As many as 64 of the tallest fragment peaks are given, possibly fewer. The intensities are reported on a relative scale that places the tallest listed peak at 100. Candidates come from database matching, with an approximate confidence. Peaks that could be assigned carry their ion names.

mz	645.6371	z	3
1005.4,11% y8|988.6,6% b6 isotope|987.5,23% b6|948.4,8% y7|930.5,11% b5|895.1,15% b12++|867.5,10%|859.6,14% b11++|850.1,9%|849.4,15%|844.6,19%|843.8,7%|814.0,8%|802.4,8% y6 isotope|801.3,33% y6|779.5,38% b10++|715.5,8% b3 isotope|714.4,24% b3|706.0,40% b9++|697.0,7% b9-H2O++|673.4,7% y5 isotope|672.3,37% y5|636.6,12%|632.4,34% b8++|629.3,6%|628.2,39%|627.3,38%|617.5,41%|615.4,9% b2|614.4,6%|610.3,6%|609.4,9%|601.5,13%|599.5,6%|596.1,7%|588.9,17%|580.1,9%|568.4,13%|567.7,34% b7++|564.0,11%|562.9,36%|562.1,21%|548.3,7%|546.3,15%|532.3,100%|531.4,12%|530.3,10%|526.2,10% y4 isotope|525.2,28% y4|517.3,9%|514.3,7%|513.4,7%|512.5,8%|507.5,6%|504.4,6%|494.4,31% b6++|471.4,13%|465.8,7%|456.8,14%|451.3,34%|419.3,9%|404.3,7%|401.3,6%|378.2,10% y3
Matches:
1. [+304.2071]-YFVSEGFEFFC[+57.0215]AQ (confidence 90%)
Theoretical neutral mass: 1933.8881 Da
Matched intensity: 41%
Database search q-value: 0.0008

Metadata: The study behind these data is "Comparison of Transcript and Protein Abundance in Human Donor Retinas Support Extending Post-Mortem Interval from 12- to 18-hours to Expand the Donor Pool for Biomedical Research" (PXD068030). Sample species: Homo sapiens. Retina punches were lysed in SDS/TEAB by bead beating and sonication, then S-Trap trypsin digested and TMTpro 16-plex labelled. The mixture was split into 20 online high-pH fractions, then run on low-pH 140-min RP LC on an Orbitrap Eclipse with SPS-MS3. Recorded for this sample: material: retina (macular punch inferior to fovea); mixed in multiplex: post-mortem interval 12 h and 18 h, 7 donors; fraction: high pH fraction 29% acetonitrile. The proteins were cleaved with trypsin. Acquisition details: instrument Orbitrap Eclipse, fragmentation CID. The fragment scans are low resolution (about ±0.5 m/z).